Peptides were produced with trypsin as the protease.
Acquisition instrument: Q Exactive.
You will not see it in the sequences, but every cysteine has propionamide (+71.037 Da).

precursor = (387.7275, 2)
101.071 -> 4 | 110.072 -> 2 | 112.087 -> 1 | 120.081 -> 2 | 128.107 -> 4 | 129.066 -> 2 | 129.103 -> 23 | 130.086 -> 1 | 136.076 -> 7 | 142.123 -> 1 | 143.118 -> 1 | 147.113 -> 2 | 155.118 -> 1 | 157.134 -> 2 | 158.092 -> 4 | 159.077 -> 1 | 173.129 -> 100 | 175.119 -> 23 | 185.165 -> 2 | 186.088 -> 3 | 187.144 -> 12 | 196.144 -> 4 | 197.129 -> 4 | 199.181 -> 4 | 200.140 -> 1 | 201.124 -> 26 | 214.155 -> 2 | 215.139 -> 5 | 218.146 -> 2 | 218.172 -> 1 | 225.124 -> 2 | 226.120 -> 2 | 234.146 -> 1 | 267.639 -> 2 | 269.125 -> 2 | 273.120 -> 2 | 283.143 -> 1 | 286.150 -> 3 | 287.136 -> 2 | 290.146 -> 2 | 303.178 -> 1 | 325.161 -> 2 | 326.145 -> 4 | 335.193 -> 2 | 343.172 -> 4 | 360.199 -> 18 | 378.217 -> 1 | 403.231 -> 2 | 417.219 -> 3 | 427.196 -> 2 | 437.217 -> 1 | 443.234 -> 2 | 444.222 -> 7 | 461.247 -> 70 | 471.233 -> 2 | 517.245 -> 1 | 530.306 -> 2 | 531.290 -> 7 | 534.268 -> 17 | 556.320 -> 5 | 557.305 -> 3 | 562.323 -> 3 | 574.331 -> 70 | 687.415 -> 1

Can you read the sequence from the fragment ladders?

The precursor, m/z 387.7275 with charge state 2+, has neutral mass 773.440 Da.

y ions read from the C-terminal end; the starting point is water plus a proton (19.018):
y1 175.119: +156.101 = R
y2 303.178: +128.059 = Q
y3 360.199: +57.021 = G
y4 461.247: +101.048 = T
y5 574.331: +113.084 = L/I
y6 687.415: +113.084 = L/I
Going from the last y ion to the whole peptide (MH+): 87.03 = S

Peptide matched to the spectrum: SLITGQR, computed mass 773.440 Da. Telling L from I takes more than these masses.

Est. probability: 99%
Identified fragments:
173.129  a_2
461.247  y_4
574.331  y_5
201.124  b_2
175.119  y_1
360.199  y_3
187.144  int(IT-28)
444.222  y_4-17
556.320  y_5-18
215.139  int(IT)
158.092  y_1-17
197.129  int(IT-18)
343.172  y_3-17
101.071  immonium Q
557.305  y_5-17
286.150  y_2-17
186.088  int(GQ)
443.234  y_4-18
269.125  int(TGQ-18)
287.136  int(TGQ)
303.178  y_2
112.087  immonium R-17
159.077  int(TG)
687.415  y_6